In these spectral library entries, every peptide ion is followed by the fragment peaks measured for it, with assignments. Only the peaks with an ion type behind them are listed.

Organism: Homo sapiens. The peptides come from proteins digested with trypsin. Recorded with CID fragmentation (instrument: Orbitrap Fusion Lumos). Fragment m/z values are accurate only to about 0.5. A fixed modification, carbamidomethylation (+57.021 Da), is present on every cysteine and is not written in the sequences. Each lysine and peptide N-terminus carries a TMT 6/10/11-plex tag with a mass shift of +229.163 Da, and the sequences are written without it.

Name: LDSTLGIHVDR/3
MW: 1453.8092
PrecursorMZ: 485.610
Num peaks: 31
175.19 157 y(1)
263.77 600 y(4)²⁺
290.25 123 y(2)
320.32 109 y(5)²⁺
348.81 299 y(6)²⁺
371.33 108 b(5)-H2O²⁺ or y(3)-H2O
380.37 38 b(5)²⁺
389.28 544 y(3)
390.32 42 y(3) M+1
405.36 166 y(7)²⁺
408.85 106 b(6)²⁺
458.38 168 b(2)
479.71 167 parent-H2O³⁺
499.45 89 y(9)²⁺
524.90 32 b(8)-H2O²⁺
526.38 999 y(4)
533.93 308 b(8)²⁺
583.52 82 b(9)²⁺
628.39 216 b(4)-H2O
639.40 143 y(5)
640.96 393 b(10)²⁺
646.38 519 b(4)
647.31 59 b(4) M+1
696.45 599 y(6)
697.44 81 y(6) M+1
759.51 178 b(5)
809.53 57 y(7)
816.54 613 b(6)
817.53 86 b(6) M+1
929.58 340 b(7)
930.62 47 b(7) M+1
Reliability: 99%